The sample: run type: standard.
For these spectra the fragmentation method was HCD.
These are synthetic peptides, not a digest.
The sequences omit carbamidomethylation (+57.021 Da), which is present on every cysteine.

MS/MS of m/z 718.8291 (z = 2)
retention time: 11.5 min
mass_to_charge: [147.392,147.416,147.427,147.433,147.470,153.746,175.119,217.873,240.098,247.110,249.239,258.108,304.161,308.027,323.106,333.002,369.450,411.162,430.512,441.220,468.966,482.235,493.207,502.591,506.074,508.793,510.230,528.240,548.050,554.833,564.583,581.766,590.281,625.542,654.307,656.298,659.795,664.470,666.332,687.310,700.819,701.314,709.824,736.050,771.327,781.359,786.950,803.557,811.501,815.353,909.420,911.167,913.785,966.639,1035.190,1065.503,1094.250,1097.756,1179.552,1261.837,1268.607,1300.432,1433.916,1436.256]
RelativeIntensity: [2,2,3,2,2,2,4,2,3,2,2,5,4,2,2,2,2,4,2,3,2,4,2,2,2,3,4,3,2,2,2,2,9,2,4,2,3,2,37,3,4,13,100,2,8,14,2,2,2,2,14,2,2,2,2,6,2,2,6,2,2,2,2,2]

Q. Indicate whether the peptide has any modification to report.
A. No, none.

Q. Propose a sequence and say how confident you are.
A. EQNGVQDPQHER, 99%

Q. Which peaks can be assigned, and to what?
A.
  175.119 y1
  240.098 b2-H2O
  258.108 b2
  304.161 y2
  411.162 b4-H2O
  441.220 y3
  510.230 b5-H2O
  528.240 b5
  581.766 y10-NH3++
  590.281 y10++
  654.307 y11++
  656.298 b6
  666.332 y5
  709.824 precursor-H2O++
  771.327 b7
  781.359 y6
  909.420 y7
  1065.503 y9
  1179.552 y10

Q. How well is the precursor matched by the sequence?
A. By calculation the m/z is 718.8293, which means an error of -0.3 ppm.

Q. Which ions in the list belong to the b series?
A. b2, b5, b6 and b7.

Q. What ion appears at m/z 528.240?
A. The signal at m/z 528.240 corresponds to b5, namely the first 5 residues (EQNGV), charge 1+.

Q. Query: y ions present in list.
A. y1, y2, y3, y5, y6, y7, y9, y10 and y11.